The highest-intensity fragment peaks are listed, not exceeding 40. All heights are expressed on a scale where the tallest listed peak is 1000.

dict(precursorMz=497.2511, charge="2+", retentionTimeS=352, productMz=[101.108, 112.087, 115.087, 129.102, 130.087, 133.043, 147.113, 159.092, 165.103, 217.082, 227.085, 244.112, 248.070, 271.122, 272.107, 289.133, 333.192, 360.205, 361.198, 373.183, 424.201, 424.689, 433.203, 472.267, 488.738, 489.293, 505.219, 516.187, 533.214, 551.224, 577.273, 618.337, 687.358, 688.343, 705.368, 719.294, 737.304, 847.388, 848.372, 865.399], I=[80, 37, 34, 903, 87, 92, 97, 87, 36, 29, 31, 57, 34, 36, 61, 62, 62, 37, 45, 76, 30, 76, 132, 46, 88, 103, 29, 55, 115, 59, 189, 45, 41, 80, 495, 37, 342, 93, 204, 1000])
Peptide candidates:
- KC(cam)SERWK - 99%
Chemical formula: C42H68N14O12S
Theoretical neutral mass: 992.4862 Da
Precursor error: +1.5 ppm
Neutral mass: 992.488 Da
Order taken from the database: none
Annotation: {"y6": 865.399, "y1-H2O": 129.102, "y5": 705.368, "y6-NH3": 848.372, "y6 2+": 433.203, "internal C(cam)SER": 533.214, "y3": 489.293, "y1": 147.113, "b6": 847.388, "Imm-C(cam)": 133.043, "precursor-NH3 2+": 488.738, "y1-NH3": 130.087, "Imm-W": 159.092, "a1": 101.108, "y5-NH3": 688.343, "internal SER": 373.183, "y6-NH3 2+": 424.689, "b2": 289.133, "y2": 333.192, "b2-NH3": 272.107, "y3-NH3": 472.267, "y4": 618.337, "y5-H2O": 687.358, "Imm-R-NH3": 112.087, "b2-H2O": 271.122, "internal C(cam)S": 248.070, "b6 2+": 424.201, "internal SE": 217.082}

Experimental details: Taxonomy: Mus musculus. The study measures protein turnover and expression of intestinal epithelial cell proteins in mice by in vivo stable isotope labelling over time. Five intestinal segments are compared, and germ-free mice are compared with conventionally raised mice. Sample details: fraction: SAX fraction pH 11. Digestion protease: trypsin. Ions fragmented via HCD.